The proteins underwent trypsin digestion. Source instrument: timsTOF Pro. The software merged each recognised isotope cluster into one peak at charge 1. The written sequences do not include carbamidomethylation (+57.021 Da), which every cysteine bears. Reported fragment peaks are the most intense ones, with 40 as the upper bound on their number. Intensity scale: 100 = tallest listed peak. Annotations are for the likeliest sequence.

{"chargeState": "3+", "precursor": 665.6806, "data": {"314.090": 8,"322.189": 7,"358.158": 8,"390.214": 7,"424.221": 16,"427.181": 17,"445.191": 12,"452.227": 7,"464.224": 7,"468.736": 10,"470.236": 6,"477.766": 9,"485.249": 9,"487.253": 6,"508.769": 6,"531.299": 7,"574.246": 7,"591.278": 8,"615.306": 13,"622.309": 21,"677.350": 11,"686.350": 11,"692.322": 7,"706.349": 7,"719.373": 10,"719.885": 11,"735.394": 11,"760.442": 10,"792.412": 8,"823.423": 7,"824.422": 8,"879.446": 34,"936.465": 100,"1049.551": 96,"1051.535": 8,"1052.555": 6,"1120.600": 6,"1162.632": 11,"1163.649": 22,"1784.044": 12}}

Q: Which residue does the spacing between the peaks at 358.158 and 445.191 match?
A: The distance between the peaks is 87.033, which fits the residue mass of serine (S), 87.032.

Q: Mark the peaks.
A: 322.189: y_2 +FR, 485.249: y_3 +Y, 622.309: y_4 +H, 735.394: y_5 +I, 879.446: y_7 +GS, 936.465: y_8 +G, 468.736: y_8^2, 1049.551: y_9 +L, 1162.632: y_10 +I, 719.373: y_12^2 +FQ, 358.158: b_3 +LED, 445.191: b_4 +S, 427.181: b_4-18

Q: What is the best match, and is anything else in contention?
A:
* LEDSIFQILGGSIHYFR, high, 99%